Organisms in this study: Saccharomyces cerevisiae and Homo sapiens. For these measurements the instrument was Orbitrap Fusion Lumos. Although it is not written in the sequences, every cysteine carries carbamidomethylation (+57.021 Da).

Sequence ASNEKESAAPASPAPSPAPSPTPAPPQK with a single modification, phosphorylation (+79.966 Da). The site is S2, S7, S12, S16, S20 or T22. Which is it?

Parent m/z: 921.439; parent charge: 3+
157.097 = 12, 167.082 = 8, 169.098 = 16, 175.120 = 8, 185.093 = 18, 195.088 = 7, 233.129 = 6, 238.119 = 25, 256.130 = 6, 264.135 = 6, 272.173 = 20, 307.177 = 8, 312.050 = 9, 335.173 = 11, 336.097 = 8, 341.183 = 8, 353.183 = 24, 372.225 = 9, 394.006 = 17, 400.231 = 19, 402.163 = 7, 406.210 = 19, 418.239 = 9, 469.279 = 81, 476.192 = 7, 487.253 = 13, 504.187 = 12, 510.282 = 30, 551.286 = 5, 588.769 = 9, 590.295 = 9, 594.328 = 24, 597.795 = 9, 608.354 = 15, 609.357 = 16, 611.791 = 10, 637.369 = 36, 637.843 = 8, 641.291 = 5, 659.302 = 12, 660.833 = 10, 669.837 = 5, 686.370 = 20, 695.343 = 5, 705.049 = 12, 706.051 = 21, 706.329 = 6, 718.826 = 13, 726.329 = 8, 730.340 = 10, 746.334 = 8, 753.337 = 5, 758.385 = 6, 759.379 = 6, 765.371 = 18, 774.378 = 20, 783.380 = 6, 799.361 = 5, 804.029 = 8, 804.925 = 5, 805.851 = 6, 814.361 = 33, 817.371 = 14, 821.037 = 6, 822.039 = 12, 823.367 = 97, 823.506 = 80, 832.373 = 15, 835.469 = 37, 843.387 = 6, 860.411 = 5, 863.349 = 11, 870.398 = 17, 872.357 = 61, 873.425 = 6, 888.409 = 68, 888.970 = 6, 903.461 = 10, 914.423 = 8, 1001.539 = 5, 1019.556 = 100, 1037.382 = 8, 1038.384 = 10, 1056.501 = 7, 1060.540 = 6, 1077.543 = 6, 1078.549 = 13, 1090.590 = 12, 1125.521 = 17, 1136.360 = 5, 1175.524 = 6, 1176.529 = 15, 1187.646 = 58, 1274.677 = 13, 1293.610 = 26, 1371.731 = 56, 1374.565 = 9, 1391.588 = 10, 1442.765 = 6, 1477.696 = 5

y14++ at 686.370, y13 at 1274.677 and y14 at 1371.731: consistent with S12, not with S16. Supporting ion data: b7 at 746.334, b8 at 817.371 and b9 at 888.409. Fit: S12, not S7. The fragment evidence, y10 at 1019.556, y12 at 1187.646 and y14 at 1371.731, agrees with S12 but not with S20. S12 is the modified position, so the peptide reads ASNEKESAAPAS[+79.9663]PAPSPAPSPTPAPPQK.

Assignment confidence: 99%
Assigned peaks: {"157.10": "int PS-CO", "167.08": "int PS-H2O", "169.10": "int AP", "185.09": "int PS", "238.12": "int APS-H2O", "256.13": "int APS", "336.10": "int PAS[+79.9663]", "353.18": "int PAPS", "372.23": "y3", "402.16": "b4", "418.24": "y8++", "469.28": "y4", "504.19": "int PAS[+79.9663]PA", "510.28": "y10++", "551.29": "int PAPSPT", "594.33": "y12++", "611.79": "b13-H3PO4++", "637.37": "y6", "637.84": "y13++", "641.29": "b6-H2O", "659.30": "b6", "686.37": "y14++", "746.33": "b7", "799.36": "b8-H2O", "804.93": "y17-H3PO4++", "817.37": "b8", "835.47": "y8", "860.41": "a9", "870.40": "b9-H2O", "888.41": "b9", "888.97": "y19-H3PO4++", "1001.54": "y10-H2O", "1019.56": "y10", "1056.50": "b11", "1090.59": "y11", "1125.52": "b12-H3PO4", "1187.65": "y12", "1274.68": "y13", "1293.61": "b14-H3PO4", "1371.73": "y14", "1374.57": "b14-NH3", "1391.59": "b14", "1442.77": "y15", "1477.70": "b16-H3PO4"}